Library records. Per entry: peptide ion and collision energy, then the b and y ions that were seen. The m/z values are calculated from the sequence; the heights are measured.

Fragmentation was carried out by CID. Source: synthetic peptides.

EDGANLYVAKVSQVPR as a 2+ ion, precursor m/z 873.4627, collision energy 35
272.172 6 y2
371.240 5 y3
442.769 3 y8^2
499.299 8 y4
573.835 5 y10^2
586.331 44 y5
600.262 3 b6
630.377 3 y11^2
685.399 44 y6
687.399 8 y12^2
688.346 5 b13^2
722.917 5 y13^2
751.428 100 y14^2
763.326 6 b7
808.941 19 y15^2
813.494 30 y7
862.394 5 b8
884.531 59 y8
933.431 3 b9
983.600 52 y9
1061.526 3 b10
1146.663 56 y10
1160.595 16 b11
1247.627 2 b12
1259.747 11 y11
1373.790 3 y12
1375.685 3 b13
1474.754 6 b14
1501.849 8 y14

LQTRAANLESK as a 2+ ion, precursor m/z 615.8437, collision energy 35
234.145 30 y2
242.150 2 b2
363.187 4 y3
434.754 2 b8^2
444.749 1 y8^2
476.271 6 y4
495.272 4 y9^2
499.299 6 b4
542.791 3 b10^2
559.302 3 y10^2
570.336 3 b5
590.314 7 y5
641.373 8 b6
661.352 3 y6
732.389 4 y7
755.416 14 b7
868.500 20 b8
888.490 2 y8
989.537 7 y9
997.543 100 b9
1084.575 21 b10

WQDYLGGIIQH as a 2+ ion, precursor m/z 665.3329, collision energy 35
284.135 4 y2
315.145 25 b2
397.219 25 y3
430.172 12 b3
508.264 1 y9^2
510.303 8 y4
567.325 20 y5
572.293 6 y10^2
593.235 13 b4
624.346 75 y6
706.320 19 b5
737.430 38 y7
763.341 8 b6
820.362 3 b7
900.494 24 y8
933.446 17 b8
1015.521 100 y9
1046.531 6 b9
1143.579 3 y10
1174.589 8 b10

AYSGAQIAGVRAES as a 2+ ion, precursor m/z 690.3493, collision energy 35
235.108 3 b2
306.130 3 y3
322.140 4 b3
379.161 1 b4
450.198 7 b5
462.231 100 y4
501.272 2 y10^2
529.783 5 y11^2
537.788 12 b11^2
561.299 15 y5
573.299 42 y12^2
578.257 14 b6
618.321 66 y6
637.828 82 b13^2
654.831 8 y13^2
762.378 34 b8
802.442 31 y8
819.400 9 b9
918.468 81 b10
930.500 16 y9
1001.537 4 y10
1058.559 10 y11
1074.569 27 b11
1145.606 22 b12

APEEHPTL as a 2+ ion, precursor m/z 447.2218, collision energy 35
169.097 7 b2
233.150 2 y2
298.140 3 b3
330.202 27 y3
331.151 4 b6^2
363.177 2 y6^2
381.674 37 b7^2
411.703 100 y7^2
427.182 2 b4
467.261 2 y4
564.241 26 b5
596.304 5 y5
661.294 2 b6
725.346 20 y6
762.342 4 b7
822.399 3 y7

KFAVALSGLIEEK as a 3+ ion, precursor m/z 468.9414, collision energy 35
147.113 4 y1
203.103 2 y3^2
259.160 10 b5^2
276.155 12 y2
315.702 28 b6^2
344.697 24 y6^2
347.208 4 b3
359.218 58 b7^2
387.729 18 b8^2
388.213 84 y7^2
405.198 40 y3
444.755 98 y8^2
446.276 18 b4
480.274 2 y9^2
500.813 44 b10^2
517.313 40 b5
518.282 100 y4
565.327 10 y11^2
629.856 26 b12^2
630.397 72 b6
631.366 40 y5
638.861 6 y12^2
688.388 48 y6
717.429 16 b7
774.451 18 b8
775.420 42 y7
887.535 12 b9
888.504 8 y8

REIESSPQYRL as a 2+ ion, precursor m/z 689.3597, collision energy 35
286.151 15 b2
288.203 3 y2
382.208 5 y6^2
399.235 6 b3
400.201 3 b7^2
451.266 8 y3
528.278 100 b4
545.762 6 b9^2
611.309 3 y10^2
615.310 35 b5
623.812 82 b10^2
676.378 31 y5
702.342 48 b6
763.410 12 y6
850.442 83 y7
927.453 66 b8
979.484 22 y8
1090.516 23 b9
1092.568 28 y9
1221.611 25 y10

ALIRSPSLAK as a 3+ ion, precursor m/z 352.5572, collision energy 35
185.128 11 b2
379.730 6 y7^2
436.272 100 y8^2
492.814 4 y9^2

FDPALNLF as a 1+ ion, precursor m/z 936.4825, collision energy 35
431.193 2 b4
506.297 5 y4
544.277 22 b5
658.320 33 b6
674.387 52 y6
771.404 100 b7
789.414 1 y7

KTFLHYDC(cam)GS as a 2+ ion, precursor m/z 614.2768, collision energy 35
230.150 6 b2
323.102 36 y3
369.629 1 y6^2
377.218 4 b3
438.129 16 y4
453.229 6 b7^2
490.302 40 b4
499.705 5 y8^2
533.245 76 b8^2
550.229 5 y9^2
561.755 100 b9^2
601.192 56 y5
627.361 81 b5
738.251 94 y6
790.425 60 b6
851.335 23 y7
905.452 78 b7
998.404 29 y8
1065.482 8 b8
1099.451 46 y9
1122.504 3 b9

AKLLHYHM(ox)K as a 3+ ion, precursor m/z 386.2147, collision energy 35
200.139 5 b2
282.187 5 b5^2
294.148 4 y2
297.639 11 y4^2
313.223 3 b3
363.719 4 b6^2
366.168 15 y5^2
422.710 11 y6^2
431.207 7 y3
432.248 7 b7^2
479.252 100 y7^2
505.766 5 b8^2
543.300 12 y8^2
563.366 5 b5
594.270 8 y4
731.329 1 y5

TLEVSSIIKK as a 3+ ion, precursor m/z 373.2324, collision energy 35
147.113 4 y1
215.139 15 b2
338.224 2 y6^2
344.182 2 b3
388.292 10 y3
443.250 27 b4
452.279 100 y8^2
486.292 1 b9^2
508.821 11 y9^2
530.282 3 b5
675.440 2 y6